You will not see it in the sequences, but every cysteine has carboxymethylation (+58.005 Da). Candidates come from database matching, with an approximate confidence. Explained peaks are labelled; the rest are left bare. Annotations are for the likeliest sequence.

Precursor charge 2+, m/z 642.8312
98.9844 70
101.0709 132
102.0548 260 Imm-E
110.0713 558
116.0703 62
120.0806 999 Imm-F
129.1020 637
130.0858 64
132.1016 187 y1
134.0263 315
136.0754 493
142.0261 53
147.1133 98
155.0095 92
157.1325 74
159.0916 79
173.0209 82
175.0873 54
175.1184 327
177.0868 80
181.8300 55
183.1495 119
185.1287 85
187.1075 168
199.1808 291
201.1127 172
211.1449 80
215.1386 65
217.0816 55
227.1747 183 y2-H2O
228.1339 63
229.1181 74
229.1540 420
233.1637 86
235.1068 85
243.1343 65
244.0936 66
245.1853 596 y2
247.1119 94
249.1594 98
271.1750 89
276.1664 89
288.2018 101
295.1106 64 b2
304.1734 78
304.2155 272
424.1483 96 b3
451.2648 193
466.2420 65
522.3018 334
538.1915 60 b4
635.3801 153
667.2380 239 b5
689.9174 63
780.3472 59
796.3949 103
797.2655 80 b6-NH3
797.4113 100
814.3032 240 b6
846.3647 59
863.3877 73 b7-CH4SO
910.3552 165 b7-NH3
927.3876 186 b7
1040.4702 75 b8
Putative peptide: M[Oxidation]FENEFLLLL
How sure: confident
Modifications: oxidation on M1
Formula: C61H93N11O17S
Precursor mass error: +0.5 ppm
Matched intensity: 33%
Bonds covered: 8 of 9
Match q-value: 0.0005
Peptide ends: one end was not made by the enzyme
Residues whose order the peaks leave open: M1-F2

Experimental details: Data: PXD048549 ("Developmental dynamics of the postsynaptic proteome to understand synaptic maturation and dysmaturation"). Organisms in this study: Callithrix jacchus and Mus musculus. The study tracks how the protein composition of the postsynaptic density changes during brain development in mice (2 to 12 weeks) and common marmosets (0 to 24 months) using label-free proteomics of purified postsynaptic density fractions. This dataset holds a single marmoset brain run, so it supports no within-dataset comparison. Protein digestion was performed with trypsin. MS2 spectra: HCD, acquired on Q Exactive HF-X.